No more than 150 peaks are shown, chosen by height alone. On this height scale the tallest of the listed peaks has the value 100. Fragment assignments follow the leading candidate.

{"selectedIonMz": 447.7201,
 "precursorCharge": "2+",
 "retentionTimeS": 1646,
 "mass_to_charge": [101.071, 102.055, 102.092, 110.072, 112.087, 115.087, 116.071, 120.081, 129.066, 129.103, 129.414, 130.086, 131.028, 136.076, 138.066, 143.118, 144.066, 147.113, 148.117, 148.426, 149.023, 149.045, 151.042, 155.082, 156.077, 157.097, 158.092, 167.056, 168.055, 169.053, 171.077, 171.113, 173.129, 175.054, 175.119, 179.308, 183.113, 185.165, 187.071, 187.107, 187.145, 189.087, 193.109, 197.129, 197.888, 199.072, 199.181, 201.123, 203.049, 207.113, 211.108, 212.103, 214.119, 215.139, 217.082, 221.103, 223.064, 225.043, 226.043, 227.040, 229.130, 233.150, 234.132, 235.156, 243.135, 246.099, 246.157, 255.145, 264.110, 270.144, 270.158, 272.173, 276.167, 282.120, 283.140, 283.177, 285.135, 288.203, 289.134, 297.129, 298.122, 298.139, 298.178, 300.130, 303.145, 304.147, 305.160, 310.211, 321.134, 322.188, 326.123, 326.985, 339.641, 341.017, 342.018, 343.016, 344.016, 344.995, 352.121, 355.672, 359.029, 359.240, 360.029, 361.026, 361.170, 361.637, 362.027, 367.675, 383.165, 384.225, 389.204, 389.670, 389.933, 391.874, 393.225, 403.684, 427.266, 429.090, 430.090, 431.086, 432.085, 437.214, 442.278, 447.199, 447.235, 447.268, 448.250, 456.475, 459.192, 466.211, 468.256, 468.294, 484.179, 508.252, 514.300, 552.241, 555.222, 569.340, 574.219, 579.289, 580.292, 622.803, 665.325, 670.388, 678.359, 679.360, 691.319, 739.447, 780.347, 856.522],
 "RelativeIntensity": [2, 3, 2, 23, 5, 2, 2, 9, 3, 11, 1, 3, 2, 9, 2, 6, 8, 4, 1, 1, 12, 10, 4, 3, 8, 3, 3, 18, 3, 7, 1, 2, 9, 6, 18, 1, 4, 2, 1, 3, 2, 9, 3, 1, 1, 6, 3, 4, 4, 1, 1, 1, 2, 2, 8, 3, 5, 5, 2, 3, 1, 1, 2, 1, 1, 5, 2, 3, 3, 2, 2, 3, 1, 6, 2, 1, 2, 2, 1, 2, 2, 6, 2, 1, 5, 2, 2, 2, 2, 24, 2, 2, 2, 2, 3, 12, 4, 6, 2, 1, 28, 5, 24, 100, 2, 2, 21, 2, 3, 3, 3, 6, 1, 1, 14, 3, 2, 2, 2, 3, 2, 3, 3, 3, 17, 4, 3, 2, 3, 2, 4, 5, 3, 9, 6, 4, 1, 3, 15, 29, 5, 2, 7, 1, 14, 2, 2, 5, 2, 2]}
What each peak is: 175.12 y1, 246.16 y2, 393.23 y3, 508.25 y4, 579.29 y5, 678.36 y6, 217.08 b2, 158.09 y1-NH3, 229.13 y2-NH3, 199.07 b2-H2O, 298.14 b3-H2O, 189.09 a2, 112.09 R-NH3 immonium, 120.08 F immonium, 580.29 y5 isotope, 679.36 y6 isotope
Peptide call: DTVADFAR [99%]
Elemental formula: C38H59N11O14
Monoisotopic mass: 893.4243 Da
Source protein: Possible acyl-CoA dehydrogenase FadE19 (MMGC) (fadE19, I6Y0W5)
Location: 22-29
Order taken from the database: D1-T2

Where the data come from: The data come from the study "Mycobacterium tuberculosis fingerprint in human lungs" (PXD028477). The study covers Homo sapiens and Mycobacterium tuberculosis H37Rv. Sample conditions: material: exhaled breath condensate; extract: total protein, trypsin digest. The digesting enzyme was trypsin. Mass spectrometer: Q Exactive HF-X.